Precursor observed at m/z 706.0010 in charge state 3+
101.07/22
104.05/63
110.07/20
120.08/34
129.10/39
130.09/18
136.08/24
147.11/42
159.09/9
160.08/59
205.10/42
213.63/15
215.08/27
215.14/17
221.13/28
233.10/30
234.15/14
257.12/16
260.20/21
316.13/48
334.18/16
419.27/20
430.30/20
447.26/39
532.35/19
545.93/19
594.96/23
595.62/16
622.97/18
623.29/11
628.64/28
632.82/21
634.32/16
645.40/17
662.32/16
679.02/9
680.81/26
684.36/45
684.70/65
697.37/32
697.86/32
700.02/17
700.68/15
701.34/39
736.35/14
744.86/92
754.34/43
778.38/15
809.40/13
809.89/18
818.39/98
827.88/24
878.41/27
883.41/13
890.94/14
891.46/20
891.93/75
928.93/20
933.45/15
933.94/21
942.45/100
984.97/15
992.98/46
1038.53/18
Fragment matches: 147.11 [y1], 645.40 [y4], 632.82 [y9++], 701.34 [y10++], 744.86 [y11++], 818.39 [y12++], 891.93 [y13++], 594.96 [y13+++], 942.45 [y14++], 628.64 [y14+++], 992.98 [y15++], 662.32 [y15+++], 233.10 [b2], 129.10 [y1-H2O], 130.09 [y1-NH3], 736.35 [y11-NH3++], 809.40 [y12-H2O++], 809.89 [y12-NH3++], 883.41 [y13-NH3++], 933.45 [y14-H2O++], 933.94 [y14-NH3++], 215.08 [b2-H2O], 316.13 [b3-H2O], 205.10 [a2], 104.05 [imm. M], 110.07 [imm. H], 120.08 [imm. F], 159.09 [imm. W]
Putative peptide: MTTFFSHNFNEDRWRK
Match probability: 99%
Intensity explained: 55%; Backbone bonds with an ion: 9 of 15; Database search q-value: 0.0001; Source protein: DmX-like protein 2 (Dmxl2, Q8BPN8); Protein's organism: Mus musculus; Residues whose order the peaks leave open: N8-D12, R13-R15

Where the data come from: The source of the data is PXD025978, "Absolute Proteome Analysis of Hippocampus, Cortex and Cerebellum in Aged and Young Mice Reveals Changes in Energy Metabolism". The sample originates from Mus musculus. Peptides were produced with trypsin as the protease. Fragmentation by HCD; spectra measured on Q Exactive HF.